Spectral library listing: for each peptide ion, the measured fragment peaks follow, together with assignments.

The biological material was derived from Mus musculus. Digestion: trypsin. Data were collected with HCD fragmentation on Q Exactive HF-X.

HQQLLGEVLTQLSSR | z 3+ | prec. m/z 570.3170
120.081(336)
129.103(247)
136.076(215)
173.129(154) [LS-CO internal]
175.119(216) [y1]
187.072(218) [GE internal]
201.124(122) [LS internal]
212.103(116) [TQ-H2O internal]
215.139(132) [LT internal]
230.114(161) [TQ internal]
266.125(158) [b2]
299.136(166)
300.135(153)
349.183(365) [y3]
376.174(97) [b3-H2O]
385.226(141)
394.178(158)
395.214(164)
412.219(69)
413.222(187)
429.246(65)
430.250(149)
462.267(495) [y4]
507.269(387) [b4]
527.301(391)
553.280(218)
590.326(473) [y5]
620.353(335) [b5]
677.373(228) [b6]
691.373(999) [y6]
701.358(48)
763.441(29)
778.417(52) [a7]
786.449(118) [y14 2+]
787.435(76) [y7-NH3]
789.395(53) [b7-NH3]
804.458(503) [y7]
806.417(795) [b7]
877.483(74)
903.524(96) [y8]
905.485(479) [b8]
914.474(27)
1018.569(87) [b9]
1071.573(53) [y10-H2O]
1089.596(78) [y10]
1090.585(36)
1184.609(21)
Certainty: 0.99